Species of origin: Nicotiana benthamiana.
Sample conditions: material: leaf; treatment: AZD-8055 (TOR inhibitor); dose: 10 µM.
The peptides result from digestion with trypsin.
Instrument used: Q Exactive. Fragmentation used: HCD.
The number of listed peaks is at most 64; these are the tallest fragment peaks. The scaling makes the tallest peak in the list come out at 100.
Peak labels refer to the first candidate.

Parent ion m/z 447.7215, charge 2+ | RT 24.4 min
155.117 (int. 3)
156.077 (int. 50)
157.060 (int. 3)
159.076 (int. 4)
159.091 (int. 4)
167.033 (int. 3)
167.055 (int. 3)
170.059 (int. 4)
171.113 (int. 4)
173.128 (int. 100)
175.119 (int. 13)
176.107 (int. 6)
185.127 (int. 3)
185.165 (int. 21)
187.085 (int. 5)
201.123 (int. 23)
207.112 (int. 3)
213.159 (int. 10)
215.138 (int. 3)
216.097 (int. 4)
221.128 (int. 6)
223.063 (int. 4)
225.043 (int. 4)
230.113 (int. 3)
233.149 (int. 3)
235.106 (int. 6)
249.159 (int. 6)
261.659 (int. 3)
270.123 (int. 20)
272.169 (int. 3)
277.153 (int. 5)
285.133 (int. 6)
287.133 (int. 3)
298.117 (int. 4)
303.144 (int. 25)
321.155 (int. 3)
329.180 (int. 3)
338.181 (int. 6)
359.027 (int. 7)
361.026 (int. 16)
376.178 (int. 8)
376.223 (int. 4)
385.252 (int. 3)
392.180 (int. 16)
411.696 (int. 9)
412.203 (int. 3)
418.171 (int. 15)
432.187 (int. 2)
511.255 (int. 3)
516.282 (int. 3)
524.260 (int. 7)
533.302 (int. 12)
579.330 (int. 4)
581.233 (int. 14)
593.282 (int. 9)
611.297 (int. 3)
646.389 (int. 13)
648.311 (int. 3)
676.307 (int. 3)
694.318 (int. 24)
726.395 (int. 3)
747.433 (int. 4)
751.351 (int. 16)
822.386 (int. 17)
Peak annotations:
  156.08 y(1)
  303.14 y(2)
  418.17 y(3)
  581.23 y(4)
  694.32 y(5)
  201.12 b(2)
  285.13 y(2)-18
  676.31 y(5)-18
  173.13 a(2)
  185.17 VL-28 internal
  213.16 VL internal
  249.16 LY-28 internal
  277.15 LY internal
  376.22 VLY internal
  392.18 LYD internal
Peptide: TVLYDFH (very strong)
PTMs: none; Formula: C43H59N9O12; Calculated mass: 893.4283 Da; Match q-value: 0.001; Cleavage: one end was not made by the enzyme